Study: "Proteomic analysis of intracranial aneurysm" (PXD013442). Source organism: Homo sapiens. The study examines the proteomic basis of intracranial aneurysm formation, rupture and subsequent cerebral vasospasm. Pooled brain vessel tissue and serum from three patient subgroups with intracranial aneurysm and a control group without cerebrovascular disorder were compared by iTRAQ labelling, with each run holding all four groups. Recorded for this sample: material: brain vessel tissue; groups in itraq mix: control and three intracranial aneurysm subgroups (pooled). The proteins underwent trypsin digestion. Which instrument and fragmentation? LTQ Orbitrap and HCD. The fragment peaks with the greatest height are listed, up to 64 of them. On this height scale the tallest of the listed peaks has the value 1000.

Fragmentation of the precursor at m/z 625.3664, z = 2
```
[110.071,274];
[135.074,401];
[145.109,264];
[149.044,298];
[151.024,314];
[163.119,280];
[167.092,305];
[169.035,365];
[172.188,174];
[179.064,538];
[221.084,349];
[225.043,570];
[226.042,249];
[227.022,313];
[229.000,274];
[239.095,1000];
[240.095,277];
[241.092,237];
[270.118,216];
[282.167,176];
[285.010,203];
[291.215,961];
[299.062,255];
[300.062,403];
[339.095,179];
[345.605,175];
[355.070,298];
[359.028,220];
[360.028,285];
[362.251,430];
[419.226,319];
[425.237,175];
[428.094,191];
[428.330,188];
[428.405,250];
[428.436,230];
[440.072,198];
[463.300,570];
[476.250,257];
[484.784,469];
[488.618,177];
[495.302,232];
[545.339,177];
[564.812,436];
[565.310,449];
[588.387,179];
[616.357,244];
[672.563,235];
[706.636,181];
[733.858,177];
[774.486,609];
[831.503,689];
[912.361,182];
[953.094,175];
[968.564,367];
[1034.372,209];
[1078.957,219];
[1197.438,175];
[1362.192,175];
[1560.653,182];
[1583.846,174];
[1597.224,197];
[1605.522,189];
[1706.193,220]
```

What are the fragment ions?
imm(H) at 110.071; tag ion at 145.109; b1 at 282.167; y1 at 291.215; y2 at 362.251; b2 at 419.226; y3 at 463.300; b3 at 476.250; y8^2 at 484.784; parent-H2O^2 at 616.357; y6 at 774.486; y7 at 831.503; y8 at 968.564

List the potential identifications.
[iTRAQ4plex]-HHGPTITAK[iTRAQ4plex] (99%)

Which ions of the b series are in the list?
b1, b2 and b3.

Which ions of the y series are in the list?
y1, y2, y3, y6, y7 and y8.

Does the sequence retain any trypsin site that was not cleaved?
Missed sites: 0.